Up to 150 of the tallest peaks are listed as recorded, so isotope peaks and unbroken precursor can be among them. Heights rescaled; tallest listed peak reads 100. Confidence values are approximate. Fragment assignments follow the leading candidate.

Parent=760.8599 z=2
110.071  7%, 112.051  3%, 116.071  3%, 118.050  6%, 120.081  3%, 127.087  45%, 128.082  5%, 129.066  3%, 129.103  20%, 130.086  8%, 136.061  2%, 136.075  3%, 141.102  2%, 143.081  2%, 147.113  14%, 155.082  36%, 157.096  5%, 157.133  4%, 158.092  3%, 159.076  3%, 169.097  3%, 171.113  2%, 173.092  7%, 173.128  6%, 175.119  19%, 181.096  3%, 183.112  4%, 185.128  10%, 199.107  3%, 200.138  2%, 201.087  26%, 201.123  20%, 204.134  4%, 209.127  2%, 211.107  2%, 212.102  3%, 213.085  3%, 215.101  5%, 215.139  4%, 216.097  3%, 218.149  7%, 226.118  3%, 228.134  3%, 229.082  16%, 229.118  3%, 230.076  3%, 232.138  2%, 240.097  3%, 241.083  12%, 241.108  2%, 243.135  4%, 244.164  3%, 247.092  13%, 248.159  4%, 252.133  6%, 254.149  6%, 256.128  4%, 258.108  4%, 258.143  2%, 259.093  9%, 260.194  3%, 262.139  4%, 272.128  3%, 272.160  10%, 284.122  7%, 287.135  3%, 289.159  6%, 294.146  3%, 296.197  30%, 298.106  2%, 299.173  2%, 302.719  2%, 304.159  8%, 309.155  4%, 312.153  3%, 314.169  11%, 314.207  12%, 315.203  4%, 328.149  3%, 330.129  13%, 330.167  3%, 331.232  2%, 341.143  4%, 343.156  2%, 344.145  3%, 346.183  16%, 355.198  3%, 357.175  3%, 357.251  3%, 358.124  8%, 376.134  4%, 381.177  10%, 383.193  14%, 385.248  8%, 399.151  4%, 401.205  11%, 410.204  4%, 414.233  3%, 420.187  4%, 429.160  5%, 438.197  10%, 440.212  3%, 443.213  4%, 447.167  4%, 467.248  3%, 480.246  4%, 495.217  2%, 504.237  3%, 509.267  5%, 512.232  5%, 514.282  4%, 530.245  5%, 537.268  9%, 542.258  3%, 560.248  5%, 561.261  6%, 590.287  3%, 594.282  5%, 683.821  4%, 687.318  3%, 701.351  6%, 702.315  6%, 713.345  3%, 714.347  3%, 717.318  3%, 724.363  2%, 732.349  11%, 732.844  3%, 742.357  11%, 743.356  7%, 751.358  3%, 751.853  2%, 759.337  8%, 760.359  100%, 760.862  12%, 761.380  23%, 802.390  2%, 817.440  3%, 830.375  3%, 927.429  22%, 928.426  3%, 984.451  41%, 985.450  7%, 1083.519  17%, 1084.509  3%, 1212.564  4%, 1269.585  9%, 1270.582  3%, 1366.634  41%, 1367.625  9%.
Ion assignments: 175.119: y1 | 232.138: y2 | 346.183: y3 | 702.315: y7 | 830.375: y9 | 927.429: y10 | 984.451: y11 | 1083.519: y12 | 542.258: y12++ | 1212.564: y13 | 1269.585: y14 | 1366.634: y15 | 683.821: y15++ | 732.349: y16++ | 155.082: b2 | 252.133: b3 | 309.155: b4 | 438.197: b5 | 537.268: b6 | 594.282: b7 | 158.092: y1-NH3 | 420.187: b5-H2O | 127.087: a2 | 410.204: a5 | 760.862: parent++ | 226.118: int GPA | 254.149: int VGP | 284.122: int PGE | 381.177: int PPGE | 383.193: int PGEV | 440.212: int PGEVG | 480.246: int PPGEV | 732.844: y16++ 13C | 928.426: y10 13C | 985.450: y11 13C | 1270.582: y14 13C | 1367.625: y15 13C
Call: GPPGEVGPAGPSGDNGR
How sure: 99%
Close rivals: none in contention
Formula: C62H97N21O24 | Monoisotopic mass: 1519.7015 Da | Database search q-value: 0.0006 | Protein: Nematode cuticle collagen N-terminal domain-containing protein (col-140, Q19813) | Residues: 154-170 | Taxon: Caenorhabditis elegans | Residues whose order the peaks leave open: A9-G10, P11-D14

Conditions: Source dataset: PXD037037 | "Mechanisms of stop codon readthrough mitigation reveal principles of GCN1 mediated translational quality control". Species listed for the study: Caenorhabditis elegans and Homo sapiens. Digestion of the proteins employed trypsin. These are HCD spectra acquired on Q Exactive HF.